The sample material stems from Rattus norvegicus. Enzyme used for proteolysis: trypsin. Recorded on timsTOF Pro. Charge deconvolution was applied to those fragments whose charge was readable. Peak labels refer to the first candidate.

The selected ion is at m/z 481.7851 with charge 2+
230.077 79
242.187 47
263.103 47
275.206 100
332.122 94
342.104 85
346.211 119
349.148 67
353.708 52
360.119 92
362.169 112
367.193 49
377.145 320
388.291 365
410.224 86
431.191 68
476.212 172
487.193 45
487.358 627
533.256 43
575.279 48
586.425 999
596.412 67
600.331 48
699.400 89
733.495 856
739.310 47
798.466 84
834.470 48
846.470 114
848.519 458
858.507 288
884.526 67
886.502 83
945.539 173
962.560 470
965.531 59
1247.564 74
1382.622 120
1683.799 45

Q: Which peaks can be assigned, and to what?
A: 586.43 is y5 | 733.50 is y6 | 487.36 is y4 | 962.56 is prec | 848.52 is y7 | 388.29 is y3 | 377.15 is b3 | 476.21 is b4 | 346.21 is int. FVV | 362.17 is int. DFV | 275.21 is y2 | 360.12 is b3-NH3 | 230.08 is b2 | 349.15 is a3 | 575.28 is b5 | 242.19 is int. LK | 263.10 is int. DF

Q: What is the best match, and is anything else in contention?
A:
- NDFVVLKK, probability 99%

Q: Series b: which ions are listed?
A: b2, b3, b4 and b5.

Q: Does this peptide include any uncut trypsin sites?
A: Missed cleavages: 1; C-terminal to K7.